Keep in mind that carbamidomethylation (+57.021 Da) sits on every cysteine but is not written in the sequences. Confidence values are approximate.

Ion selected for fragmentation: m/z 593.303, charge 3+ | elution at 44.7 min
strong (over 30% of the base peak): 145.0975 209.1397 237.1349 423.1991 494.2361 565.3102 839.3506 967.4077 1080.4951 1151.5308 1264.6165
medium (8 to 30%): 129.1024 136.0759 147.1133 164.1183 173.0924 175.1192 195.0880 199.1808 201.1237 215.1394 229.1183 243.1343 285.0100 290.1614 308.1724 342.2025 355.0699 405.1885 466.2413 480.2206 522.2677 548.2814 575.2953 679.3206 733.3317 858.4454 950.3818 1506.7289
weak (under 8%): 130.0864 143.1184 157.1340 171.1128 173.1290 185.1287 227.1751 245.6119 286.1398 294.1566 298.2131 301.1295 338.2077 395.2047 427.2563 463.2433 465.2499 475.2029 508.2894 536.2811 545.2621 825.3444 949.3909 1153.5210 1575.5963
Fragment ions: 175.1192 y1+ +R, 463.2433 y3+ +CK, 679.3206 y5+ +SE, 839.3506 y6+ +C, 967.4077 y7+ +Q, 1080.4951 y8+ +L, 1151.5308 y9+ +A, 1264.6165 y10+ +I, 1506.7289 y12+ +EL, 173.0924 b2+ +TA, 949.3909 y7-H2O+, 950.3818 y7-NH3+, 475.2029 y7-H2O++, 145.0975 a2+, 143.1184 int AV-CO, 157.1340 int IA-CO, 171.1128 int AV, 185.1287 int IA, 199.1808 int LI-CO, 201.1237 int VE-CO, 215.1394 int EL-CO, 227.1751 int LI, 229.1183 int VE, 243.1343 int EL, 298.2131 int LIA, 342.2025 int VEL, 427.2563 int ELIA
Possible identities:
1) TAVELIALQCSECKR	almost certain
Formula: C73H128N22O25S2 | Calculated monoisotopic mass: 1776.8862 Da | Intensity explained: 53% | Cleavages seen: 10 of 14 | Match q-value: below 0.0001 | Protein: Large ribosomal subunit protein bL33 (rpmG, A0A0B7GYU0) | Residues: 5-19 | Order not shown by the fragments: T1-A2, E4-L5, S11-E12, C13-K14

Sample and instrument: Sample details: organism: Treponema phagedenis; material: cell pellet. Protease: trypsin. Which instrument? Q Exactive.